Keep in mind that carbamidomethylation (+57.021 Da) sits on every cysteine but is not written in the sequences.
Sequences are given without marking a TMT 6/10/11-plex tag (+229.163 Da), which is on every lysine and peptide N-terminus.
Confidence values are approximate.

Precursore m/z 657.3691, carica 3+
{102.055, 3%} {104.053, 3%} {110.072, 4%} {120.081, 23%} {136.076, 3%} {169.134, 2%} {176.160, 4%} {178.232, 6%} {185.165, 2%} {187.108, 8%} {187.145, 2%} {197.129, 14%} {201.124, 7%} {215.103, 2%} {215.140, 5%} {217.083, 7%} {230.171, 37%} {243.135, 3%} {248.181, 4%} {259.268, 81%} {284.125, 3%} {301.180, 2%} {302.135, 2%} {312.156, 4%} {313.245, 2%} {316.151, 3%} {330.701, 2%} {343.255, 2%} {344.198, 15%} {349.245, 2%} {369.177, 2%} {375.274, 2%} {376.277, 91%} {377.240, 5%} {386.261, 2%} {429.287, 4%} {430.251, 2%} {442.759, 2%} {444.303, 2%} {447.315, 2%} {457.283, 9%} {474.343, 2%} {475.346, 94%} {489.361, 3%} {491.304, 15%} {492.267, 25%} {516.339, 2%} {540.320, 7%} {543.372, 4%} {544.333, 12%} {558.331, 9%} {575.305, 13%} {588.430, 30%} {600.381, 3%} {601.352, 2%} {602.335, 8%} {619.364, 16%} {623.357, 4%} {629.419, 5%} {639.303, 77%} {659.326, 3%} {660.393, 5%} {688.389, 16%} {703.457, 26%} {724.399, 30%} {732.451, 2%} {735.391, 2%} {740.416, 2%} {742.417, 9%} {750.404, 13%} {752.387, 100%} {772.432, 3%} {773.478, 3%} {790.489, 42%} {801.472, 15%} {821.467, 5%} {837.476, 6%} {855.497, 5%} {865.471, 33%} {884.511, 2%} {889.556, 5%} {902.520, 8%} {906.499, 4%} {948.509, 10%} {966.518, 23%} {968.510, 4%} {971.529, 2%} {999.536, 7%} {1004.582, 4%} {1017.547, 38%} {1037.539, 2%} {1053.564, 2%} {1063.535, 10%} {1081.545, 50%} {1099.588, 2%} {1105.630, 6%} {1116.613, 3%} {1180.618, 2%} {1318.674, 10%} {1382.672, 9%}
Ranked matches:
1) FDM(+15.99)LLTDVSDIVK, 99%
Theoretical neutral mass: 1969.0848 Da
Precursor error: +0.4 ppm
Matched intensity: 70%
Protein match: Aspartate--tRNA(Asp/Asn) ligase (aspS, O32038)
Location: 295-307
Organism: Bacillus subtilis
Measured neutral mass: 1969.085 Da
Marked peaks: b_4 (752.39), y_2 (475.35), y_1 (376.28), b_3 (639.30), b_7 (1081.55), y_5 (790.49), b_7-CH4SO (1017.55), intact tag (230.17), b_5 (865.47), y_3 (588.43), y_4 (703.46), b_2 (492.27), immonium F (120.08), b_6 (966.52), b_4-CH4SO (688.39), b_5-CH4SO (801.47), int. LT-H2O (197.13), b_3-CH4SO (575.31), b_7-H2O (1063.54), b_10-CH4SO (1318.67), b_6-H2O (948.51), b_10 (1382.67), int. VS (187.11), b_6-CH4SO (902.52), int. TD (217.08), a_5 (837.48), y_8 (1105.63), y_6 (889.56), b_1 (377.24), int. LT (215.14), y_7 (1004.58), int. TDV (316.15), int. DVS-H2O (284.13), immonium M (104.05), b_8-CH4SO (1116.61), int. DVS (302.14), int. DV (215.10), int. LT-CO (187.15), a_1 (349.25), y_9-NH3++ (601.35), b_8 (1180.62)

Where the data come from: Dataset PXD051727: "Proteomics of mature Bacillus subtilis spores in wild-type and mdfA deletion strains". Sampled organism(s): Bacillus subtilis PY79. Sample conditions: strain: PY79; material: mature spores; extract: high pH reversed-phase peptide fraction; fraction: 5. Digestion: trypsin. Instrument for these spectra: Orbitrap Fusion.